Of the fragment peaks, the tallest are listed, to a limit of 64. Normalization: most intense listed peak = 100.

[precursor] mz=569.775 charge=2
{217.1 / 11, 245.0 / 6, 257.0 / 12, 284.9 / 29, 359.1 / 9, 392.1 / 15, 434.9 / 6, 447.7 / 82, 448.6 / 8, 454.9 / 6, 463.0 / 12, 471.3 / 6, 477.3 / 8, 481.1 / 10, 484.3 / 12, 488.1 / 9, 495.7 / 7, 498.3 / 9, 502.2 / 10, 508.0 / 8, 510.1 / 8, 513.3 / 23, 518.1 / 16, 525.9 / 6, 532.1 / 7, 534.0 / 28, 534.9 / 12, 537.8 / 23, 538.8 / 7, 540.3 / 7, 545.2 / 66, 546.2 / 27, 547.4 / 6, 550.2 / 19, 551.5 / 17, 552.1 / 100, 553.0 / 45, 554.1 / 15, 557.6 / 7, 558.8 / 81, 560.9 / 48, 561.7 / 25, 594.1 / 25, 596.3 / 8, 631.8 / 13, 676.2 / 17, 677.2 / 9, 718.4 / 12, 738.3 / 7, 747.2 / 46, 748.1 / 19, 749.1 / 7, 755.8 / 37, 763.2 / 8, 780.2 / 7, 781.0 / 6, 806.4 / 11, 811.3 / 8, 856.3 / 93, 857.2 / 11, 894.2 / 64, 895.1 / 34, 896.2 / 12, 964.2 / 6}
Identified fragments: 359.1 = y_3 +ALR, 488.1 = y_4 +E, 545.2 = y_5 +G, 676.2 = y_6 +M, 747.2 = y_7 +A, 894.2 = y_8 +M(ox), 447.7 = y_8++, 513.3 = y_9++ +M, 245.0 = b_2 +LM, 392.1 = b_3 +M(ox), 463.0 = b_4 +A, 594.1 = b_5 +M, 780.2 = b_7 +GE, 763.2 = b_7-NH3, 217.1 = a_2, 560.9 = precursor-H2O++, 546.2 = y_5 M+1, 677.2 = y_6 M+1, 748.1 = y_7 M+1, 895.1 = y_8 M+1
Sequences that fit: {"LMM(ox)AMGEALR": 0.99}
Elemental formula: C46H83N13O14S3 | Calculated monoisotopic mass: 1137.5345 Da | Matched intensity: 40% | Bonds covered: 7 of 9 | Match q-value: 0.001 | From protein: Sedoheptulose-1,7-bisphosphatase, chloroplastic (KP509_06G067900, A0A8T2ULA7) | Location: 97-106 | Taxon: Ceratopteris richardii | Order not fixed by the main ion series: A8-R10

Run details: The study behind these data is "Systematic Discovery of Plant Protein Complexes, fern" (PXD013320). The material is from Ceratopteris richardii. Experimental condition: run type: fraction series; material: frond extract; extract: native extract, size exclusion chromatography. Protein digestion was performed with trypsin. Instrument | Orbitrap Fusion. Fragment m/z values are accurate only to about 0.5.